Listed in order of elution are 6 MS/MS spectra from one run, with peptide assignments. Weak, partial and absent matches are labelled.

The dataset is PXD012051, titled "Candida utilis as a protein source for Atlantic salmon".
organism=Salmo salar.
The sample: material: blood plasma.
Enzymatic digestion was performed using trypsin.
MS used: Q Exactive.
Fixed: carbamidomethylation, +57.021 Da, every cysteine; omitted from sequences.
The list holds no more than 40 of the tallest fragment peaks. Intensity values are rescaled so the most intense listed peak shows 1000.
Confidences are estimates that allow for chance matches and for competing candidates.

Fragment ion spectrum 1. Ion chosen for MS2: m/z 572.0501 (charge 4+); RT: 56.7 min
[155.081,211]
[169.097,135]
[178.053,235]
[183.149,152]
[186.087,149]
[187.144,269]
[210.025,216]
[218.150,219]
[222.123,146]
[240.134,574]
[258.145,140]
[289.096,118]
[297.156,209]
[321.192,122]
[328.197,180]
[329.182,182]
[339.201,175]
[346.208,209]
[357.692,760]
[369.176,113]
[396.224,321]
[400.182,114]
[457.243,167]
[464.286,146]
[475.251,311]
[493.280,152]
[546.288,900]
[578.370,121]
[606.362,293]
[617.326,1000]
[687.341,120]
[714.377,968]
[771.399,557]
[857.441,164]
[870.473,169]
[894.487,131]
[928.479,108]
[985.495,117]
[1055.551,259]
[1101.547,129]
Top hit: EKVGPLTN(+0.98)DFKGQVGPAAEQAK
Match probability: 65%
Other possibilities: EKVGPLTNDFKGQVGPAAEQAK via the M+1 peak (prob. 10%)
Either deamidation, or the instrument picked a heavier isotope.
Measured neutral mass: 2284.171 Da
Fragment matches for the leading candidate:
[155.081,211] = int. GP
[169.097,135] = int. PA
[178.053,235] = unassigned
[183.149,152] = unassigned
[186.087,149] = int. GQ
[187.144,269] = unassigned
[210.025,216] = unassigned
[218.150,219] = y2
[222.123,146] = unassigned
[240.134,574] = b2-H2O
[258.145,140] = b2
[289.096,118] = unassigned
[297.156,209] = int. GPAA
[321.192,122] = unassigned
[328.197,180] = y3-H2O
[329.182,182] = y3-NH3
[339.201,175] = b3-H2O
[346.208,209] = y3
[357.692,760] = y7^2
[369.176,113] = int. PAAE
[396.224,321] = b4-H2O
[400.182,114] = int. AAEQ
[457.243,167] = y4-H2O
[464.286,146] = unassigned
[475.251,311] = y4
[493.280,152] = b5-H2O
[546.288,900] = y5
[578.370,121] = unassigned
[606.362,293] = b6-H2O
[617.326,1000] = y6
[687.341,120] = unassigned
[714.377,968] = y7
[771.399,557] = y8
[857.441,164] = unassigned
[870.473,169] = y9
[894.487,131] = unassigned
[928.479,108] = unassigned
[985.495,117] = unassigned
[1055.551,259] = y11
[1101.547,129] = unassigned

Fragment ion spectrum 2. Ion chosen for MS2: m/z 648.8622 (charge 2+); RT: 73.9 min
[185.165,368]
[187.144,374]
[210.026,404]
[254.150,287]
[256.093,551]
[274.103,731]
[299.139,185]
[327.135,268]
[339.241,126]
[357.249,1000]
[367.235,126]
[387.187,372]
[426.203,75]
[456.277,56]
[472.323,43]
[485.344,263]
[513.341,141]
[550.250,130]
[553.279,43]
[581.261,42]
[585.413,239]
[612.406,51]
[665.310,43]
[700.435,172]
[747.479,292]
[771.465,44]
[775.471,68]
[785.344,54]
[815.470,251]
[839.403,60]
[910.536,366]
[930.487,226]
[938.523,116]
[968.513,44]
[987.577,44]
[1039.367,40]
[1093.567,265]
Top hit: (+27.99)-TSGLYYVKPLK
Match probability: 85%
Modified residues: formylation on the N-terminus | Protein match: Fibrinogen gamma chain (fgg, A0A1S3RF10) | Protein positions: 182-192 | Species: Salmo salar | Measured neutral mass: 1295.710 Da | Order taken from the database: T1-G3, Y6-V7, P9-K11
Fragment matches:
[185.165,368] = unassigned
[187.144,374] = unassigned
[210.026,404] = unassigned
[254.150,287] = unassigned
[256.093,551] = b3-H2O
[274.103,731] = b3
[299.139,185] = int. YY-CO
[327.135,268] = int. YY
[339.241,126] = y3-H2O
[357.249,1000] = y3
[367.235,126] = unassigned
[387.187,372] = b4
[426.203,75] = int. YYV
[456.277,56] = unassigned
[472.323,43] = unassigned
[485.344,263] = y4
[513.341,141] = unassigned
[550.250,130] = b5
[553.279,43] = unassigned
[581.261,42] = unassigned
[585.413,239] = unassigned
[612.406,51] = unassigned
[665.310,43] = unassigned
[700.435,172] = unassigned
[747.479,292] = y6
[771.465,44] = unassigned
[775.471,68] = unassigned
[785.344,54] = unassigned
[815.470,251] = unassigned
[839.403,60] = unassigned
[910.536,366] = y7
[930.487,226] = unassigned
[938.523,116] = unassigned
[968.513,44] = unassigned
[987.577,44] = unassigned
[1039.367,40] = unassigned
[1093.567,265] = unassigned

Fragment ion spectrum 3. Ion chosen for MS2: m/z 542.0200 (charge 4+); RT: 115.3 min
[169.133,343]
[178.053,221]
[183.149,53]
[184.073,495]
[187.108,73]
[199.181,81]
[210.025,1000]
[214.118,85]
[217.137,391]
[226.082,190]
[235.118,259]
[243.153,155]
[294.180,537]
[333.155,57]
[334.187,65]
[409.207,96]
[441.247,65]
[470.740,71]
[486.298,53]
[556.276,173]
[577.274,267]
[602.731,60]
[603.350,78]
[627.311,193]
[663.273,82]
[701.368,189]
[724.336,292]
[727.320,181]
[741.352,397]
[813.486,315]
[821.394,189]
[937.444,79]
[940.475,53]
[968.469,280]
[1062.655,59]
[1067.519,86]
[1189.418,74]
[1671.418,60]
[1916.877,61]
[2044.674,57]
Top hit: IMPHVNEFVNELNAFDFK via the M+1 peak
Match probability: 90%
Modified residues: none | Protein match: Apolipoprotein B-100 (LOC106571178, A0A1S3M854) | Protein positions: 2198-2215 | Species: Salmo salar | Measured neutral mass: 2164.051 Da (M+1 peak) | Order taken from the database: I1-E7, N10-L12, F17-K18
Fragment matches:
[169.133,343] = unassigned
[178.053,221] = unassigned
[183.149,53] = unassigned
[184.073,495] = unassigned
[187.108,73] = unassigned
[199.181,81] = unassigned
[210.025,1000] = unassigned
[214.118,85] = unassigned
[217.137,391] = a2
[226.082,190] = unassigned
[235.118,259] = unassigned
[243.153,155] = unassigned
[294.180,537] = y2
[333.155,57] = int. NAF
[334.187,65] = int. PHV
[409.207,96] = y3
[441.247,65] = unassigned
[470.740,71] = unassigned
[486.298,53] = unassigned
[556.276,173] = y4
[577.274,267] = int. PHVNE
[602.731,60] = unassigned
[603.350,78] = unassigned
[627.311,193] = y5
[663.273,82] = unassigned
[701.368,189] = unassigned
[724.336,292] = y6-NH3
[727.320,181] = unassigned
[741.352,397] = y6
[813.486,315] = unassigned
[821.394,189] = b7
[937.444,79] = unassigned
[940.475,53] = unassigned
[968.469,280] = b8
[1062.655,59] = unassigned
[1067.519,86] = b9
[1189.418,74] = unassigned
[1671.418,60] = unassigned
[1916.877,61] = unassigned
[2044.674,57] = unassigned

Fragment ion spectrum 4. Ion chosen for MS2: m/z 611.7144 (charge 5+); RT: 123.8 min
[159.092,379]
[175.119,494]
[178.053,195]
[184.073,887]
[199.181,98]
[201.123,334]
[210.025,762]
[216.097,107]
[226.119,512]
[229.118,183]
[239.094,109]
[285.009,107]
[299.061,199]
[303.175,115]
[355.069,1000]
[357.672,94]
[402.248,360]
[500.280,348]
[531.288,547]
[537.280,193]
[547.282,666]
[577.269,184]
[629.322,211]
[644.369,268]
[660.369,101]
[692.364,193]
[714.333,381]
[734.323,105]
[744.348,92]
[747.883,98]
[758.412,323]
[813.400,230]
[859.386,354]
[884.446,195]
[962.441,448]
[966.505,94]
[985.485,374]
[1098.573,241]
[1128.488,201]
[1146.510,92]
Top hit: TNTGIHFCGGTLIAPQWVLTAVHCLER via the M+3 peak
Match probability: 90%
Modified residues: only the fixed ones | Protein match: Plasminogen (LOC106571394, A0A1S3MAB2) | Protein positions: 595-621 | Species: Salmo salar | Measured neutral mass: 3053.536 Da (M+3 peak) | Order taken from the database: T1-N2, T3-T11, L12-Q16, W17-V18, C24-E26
Fragment matches:
[159.092,379] = Imm-W
[175.119,494] = y1
[178.053,195] = unassigned
[184.073,887] = unassigned
[199.181,98] = unassigned
[201.123,334] = unassigned
[210.025,762] = unassigned
[216.097,107] = b2
[226.119,512] = unassigned
[229.118,183] = unassigned
[239.094,109] = unassigned
[285.009,107] = unassigned
[299.061,199] = unassigned
[303.175,115] = unassigned
[355.069,1000] = unassigned
[357.672,94] = y5^2
[402.248,360] = unassigned
[500.280,348] = unassigned
[531.288,547] = unassigned
[537.280,193] = unassigned
[547.282,666] = unassigned
[577.269,184] = y4
[629.322,211] = unassigned
[644.369,268] = unassigned
[660.369,101] = unassigned
[692.364,193] = y11^2
[714.333,381] = y5
[734.323,105] = unassigned
[744.348,92] = unassigned
[747.883,98] = y12-NH3^2
[758.412,323] = unassigned
[813.400,230] = y6
[859.386,354] = unassigned
[884.446,195] = y7
[962.441,448] = unassigned
[966.505,94] = unassigned
[985.485,374] = y8
[1098.573,241] = y9
[1128.488,201] = b11-H2O
[1146.510,92] = b11

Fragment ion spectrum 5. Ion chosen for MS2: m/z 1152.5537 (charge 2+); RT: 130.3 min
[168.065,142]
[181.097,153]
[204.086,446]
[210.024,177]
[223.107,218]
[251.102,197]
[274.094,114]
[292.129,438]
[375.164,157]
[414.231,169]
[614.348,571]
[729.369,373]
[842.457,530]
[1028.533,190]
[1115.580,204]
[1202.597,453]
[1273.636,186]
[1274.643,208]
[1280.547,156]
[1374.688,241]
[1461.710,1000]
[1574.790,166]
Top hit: SYYQTSISTASSWLDSID(-18.01)GLK
Match probability: 85%
Modified residues: dehydration on D18 | Protein match: Apolipoprotein C-II (LOC106605686, A0A1S3RXS9) | Protein positions: 127-147 | Species: Salmo salar | Measured neutral mass: 2303.093 Da | Order taken from the database: S1-Y2, Y3-S6, S16-I17, D18-K21
Fragment matches:
[168.065,142] = unassigned
[181.097,153] = unassigned
[204.086,446] = unassigned
[210.024,177] = unassigned
[223.107,218] = a2
[251.102,197] = b2
[274.094,114] = unassigned
[292.129,438] = int. YQ
[375.164,157] = unassigned
[414.231,169] = y4
[614.348,571] = y6
[729.369,373] = y7
[842.457,530] = y8
[1028.533,190] = y9
[1115.580,204] = y10
[1202.597,453] = y11
[1273.636,186] = y12
[1274.643,208] = y12+i
[1280.547,156] = unassigned
[1374.688,241] = y13
[1461.710,1000] = y14
[1574.790,166] = y15

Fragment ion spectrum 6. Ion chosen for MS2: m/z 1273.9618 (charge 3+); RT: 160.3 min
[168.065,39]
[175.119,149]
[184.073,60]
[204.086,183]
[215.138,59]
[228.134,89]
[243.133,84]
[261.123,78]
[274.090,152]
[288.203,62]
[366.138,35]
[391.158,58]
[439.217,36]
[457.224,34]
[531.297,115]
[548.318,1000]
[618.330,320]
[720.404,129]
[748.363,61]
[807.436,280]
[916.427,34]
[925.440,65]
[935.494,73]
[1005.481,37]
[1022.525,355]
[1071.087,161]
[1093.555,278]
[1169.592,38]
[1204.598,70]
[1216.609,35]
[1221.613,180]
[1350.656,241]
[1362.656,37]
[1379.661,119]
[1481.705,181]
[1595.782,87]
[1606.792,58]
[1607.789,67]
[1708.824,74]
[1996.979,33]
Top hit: ELVDIFQSHFYGGLNEFINLMEQASQSTAPYIR via the M+2 peak
Match probability: 98%
Modified residues: none | Protein match: Apolipoprotein B-100 (apoba, A0A1S3SQ44) | Protein positions: 4309-4341 | Species: Salmo salar | Measured neutral mass: 3818.864 Da (M+2 peak) | Order taken from the database: E1-L2, V3-D4, I5-F10, G12-L14, N15-E16, F17-I18, N19-L20, T28-A29, P30-Y31
Fragment matches:
[168.065,39] = unassigned
[175.119,149] = y1
[184.073,60] = unassigned
[204.086,183] = unassigned
[215.138,59] = a2
[228.134,89] = int. LN
[243.133,84] = b2
[261.123,78] = int. PY
[274.090,152] = unassigned
[288.203,62] = y2
[366.138,35] = unassigned
[391.158,58] = int. NEF
[439.217,36] = b4-H2O
[457.224,34] = b4
[531.297,115] = y4-NH3
[548.318,1000] = y4
[618.330,320] = unassigned
[720.404,129] = y6
[748.363,61] = unassigned
[807.436,280] = y7
[916.427,34] = b16-H2O^2
[925.440,65] = b16^2
[935.494,73] = y8
[1005.481,37] = unassigned
[1022.525,355] = y9
[1071.087,161] = unassigned
[1093.555,278] = y10
[1169.592,38] = unassigned
[1204.598,70] = y11-NH3
[1216.609,35] = b10
[1221.613,180] = y11
[1350.656,241] = y12
[1362.656,37] = unassigned
[1379.661,119] = b11
[1481.705,181] = y13
[1595.782,87] = unassigned
[1606.792,58] = b14
[1607.789,67] = b14+i
[1708.824,74] = y15
[1996.979,33] = unassigned